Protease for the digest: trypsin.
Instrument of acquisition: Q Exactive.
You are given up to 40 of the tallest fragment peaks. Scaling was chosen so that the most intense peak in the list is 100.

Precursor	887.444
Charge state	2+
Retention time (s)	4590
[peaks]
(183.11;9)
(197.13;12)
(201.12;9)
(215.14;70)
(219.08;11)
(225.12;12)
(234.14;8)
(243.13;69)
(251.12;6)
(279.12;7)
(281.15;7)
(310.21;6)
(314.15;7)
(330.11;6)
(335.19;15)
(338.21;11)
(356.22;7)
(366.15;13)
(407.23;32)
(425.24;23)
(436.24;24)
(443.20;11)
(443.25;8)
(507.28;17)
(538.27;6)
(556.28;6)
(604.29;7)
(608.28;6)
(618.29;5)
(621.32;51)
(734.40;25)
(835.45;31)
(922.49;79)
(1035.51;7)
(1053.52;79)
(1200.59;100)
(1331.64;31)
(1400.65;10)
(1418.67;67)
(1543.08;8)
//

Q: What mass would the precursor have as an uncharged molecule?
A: The calculation (m/z − 1.00728) × 2 returns 1772.873 Da.

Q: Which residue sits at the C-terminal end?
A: Lysine, written K.

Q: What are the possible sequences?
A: ELISMFMSTINATTSK (prob. 99%)

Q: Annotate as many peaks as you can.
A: int IS-H2O at 183.11 | int IS at 201.12 | a2 at 215.14 | int SM at 219.08 | b2-H2O at 225.12 | y2 at 234.14 | b2 at 243.13 | int MF-CO at 251.12 | int MF at 279.12 | y3 at 335.19 | b3-H2O at 338.21 | b3 at 356.22 | int SMF at 366.15 | b4-H2O at 425.24 | y4 at 436.24 | b4 at 443.25 | y5 at 507.28 | b5-H2O at 556.28 | y6-NH3 at 604.29 | y6 at 621.32 | y7 at 734.40 | y8 at 835.45 | y9 at 922.49 | y10-H2O at 1035.51 | y10 at 1053.52 | y11 at 1200.59 | y12 at 1331.64 | y13-H2O at 1400.65 | y13 at 1418.67

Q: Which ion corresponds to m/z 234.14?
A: m/z 234.14 is labelled y2, which refers to the last 2 residues (SK), charge 1+.

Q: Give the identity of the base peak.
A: The ion y11 accounts for m/z 1200.59: the last 11 residues (FMSTINATTSK), charge 1+.

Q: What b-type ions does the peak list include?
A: b2, b3 and b4.